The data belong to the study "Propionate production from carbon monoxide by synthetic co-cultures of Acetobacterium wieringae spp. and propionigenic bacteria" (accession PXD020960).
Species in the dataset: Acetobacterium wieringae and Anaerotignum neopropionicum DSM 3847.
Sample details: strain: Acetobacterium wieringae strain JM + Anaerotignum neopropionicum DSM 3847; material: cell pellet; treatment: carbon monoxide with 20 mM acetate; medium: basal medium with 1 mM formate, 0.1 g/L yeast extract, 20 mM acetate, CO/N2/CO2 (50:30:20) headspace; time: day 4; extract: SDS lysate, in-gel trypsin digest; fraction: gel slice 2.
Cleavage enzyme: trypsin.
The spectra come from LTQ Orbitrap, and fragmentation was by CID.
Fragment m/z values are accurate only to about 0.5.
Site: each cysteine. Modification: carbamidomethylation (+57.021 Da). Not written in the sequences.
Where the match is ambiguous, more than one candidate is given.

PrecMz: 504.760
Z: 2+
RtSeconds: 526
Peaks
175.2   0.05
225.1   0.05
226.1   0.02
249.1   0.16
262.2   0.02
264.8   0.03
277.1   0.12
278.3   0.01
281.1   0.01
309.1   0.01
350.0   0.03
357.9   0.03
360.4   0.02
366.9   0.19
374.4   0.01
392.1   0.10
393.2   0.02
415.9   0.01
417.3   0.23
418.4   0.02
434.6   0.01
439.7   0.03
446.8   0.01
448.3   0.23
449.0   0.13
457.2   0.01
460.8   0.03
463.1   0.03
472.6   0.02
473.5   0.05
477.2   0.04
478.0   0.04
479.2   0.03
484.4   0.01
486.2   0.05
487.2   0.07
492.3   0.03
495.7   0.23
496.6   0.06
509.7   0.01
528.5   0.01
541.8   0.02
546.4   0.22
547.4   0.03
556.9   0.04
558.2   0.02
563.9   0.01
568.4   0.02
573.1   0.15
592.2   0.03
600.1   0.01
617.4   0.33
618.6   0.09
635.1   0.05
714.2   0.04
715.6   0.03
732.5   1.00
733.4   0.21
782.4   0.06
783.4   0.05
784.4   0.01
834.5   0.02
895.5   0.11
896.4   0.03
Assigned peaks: y7 732.5, y6 617.4, y8 2+ 448.3, y4 417.3, precursor-H2O 2+ 495.7, y5 546.4, y7 13C 733.4, y7 2+ 366.9, a2 249.1, b2 277.1, y8 895.5, b3 392.1, y1 175.2, b5 592.2, y5 13C 547.4, y8 13C 896.4, y4 13C 418.4, y3 360.4, b3 13C 393.2
Possible peptides: {"IYDAEGGKR": "99%"}
Chemical formula: C43H69N13O15
Theoretical neutral mass: 1007.5036 Da
Intensity explained: 68%
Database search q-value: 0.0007
From protein: Methyltransferase (mtgB, A0A5D0WHW4)
Protein positions: 99-107
Protein's organism: Acetobacterium wieringae